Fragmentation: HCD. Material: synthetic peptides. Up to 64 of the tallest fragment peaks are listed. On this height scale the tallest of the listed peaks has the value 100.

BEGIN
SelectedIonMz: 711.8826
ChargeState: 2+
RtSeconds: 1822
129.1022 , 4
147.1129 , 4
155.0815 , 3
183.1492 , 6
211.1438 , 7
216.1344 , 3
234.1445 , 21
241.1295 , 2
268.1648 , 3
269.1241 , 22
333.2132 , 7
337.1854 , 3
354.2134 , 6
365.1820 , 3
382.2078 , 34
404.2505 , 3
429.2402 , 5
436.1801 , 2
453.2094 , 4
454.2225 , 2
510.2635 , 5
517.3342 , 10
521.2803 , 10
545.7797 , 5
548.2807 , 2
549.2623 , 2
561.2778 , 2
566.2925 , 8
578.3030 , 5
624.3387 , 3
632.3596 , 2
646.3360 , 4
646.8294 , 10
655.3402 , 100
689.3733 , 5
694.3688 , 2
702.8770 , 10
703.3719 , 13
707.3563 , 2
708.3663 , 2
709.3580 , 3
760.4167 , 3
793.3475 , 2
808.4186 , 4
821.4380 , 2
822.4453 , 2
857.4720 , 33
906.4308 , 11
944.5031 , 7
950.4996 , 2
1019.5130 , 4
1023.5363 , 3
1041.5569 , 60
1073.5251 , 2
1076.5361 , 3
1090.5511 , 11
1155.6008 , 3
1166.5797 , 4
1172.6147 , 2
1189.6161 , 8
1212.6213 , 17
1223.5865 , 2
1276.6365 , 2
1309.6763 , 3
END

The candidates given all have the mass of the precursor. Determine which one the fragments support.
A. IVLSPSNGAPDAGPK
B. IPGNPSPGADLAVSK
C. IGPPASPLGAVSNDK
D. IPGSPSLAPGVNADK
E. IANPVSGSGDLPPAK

B. Matching the b and y ions to the spectrum gives 5 for A, 25 for B, 7 for C, 9 for D and 4 for E.

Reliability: confident, 99%
Annotation: 129.1022 y1-18, 147.1129 y1, 155.0815 int(PG), 183.1492 a2, 211.1438 b2, 216.1344 y2-18, 234.1445 y2, 268.1648 b3, 269.1241 int(PGN), 333.2132 y3, 354.2134 a4, 365.1820 b4-17, 382.2078 b4, 404.2505 y4, 429.2402 y9^2, 453.2094 int(PGNPS), 517.3342 y5, 521.2803 y11^2, 548.2807 b6-18, 549.2623 b6-17, 566.2925 b6, 578.3030 y12^2, 632.3596 y6, 646.3360 y14-18^2, 646.8294 y14-17^2, 655.3402 y14^2, 702.8770 prec-18^2, 703.3719 prec-17^2, 760.4167 y8, 857.4720 y9, 906.4308 b10, 944.5031 y10, 1019.5130 b11, 1023.5363 y11-18, 1041.5569 y11, 1073.5251 b12-17, 1090.5511 b12, 1155.6008 y12, 1189.6161 b13, 1212.6213 y13, 1309.6763 y14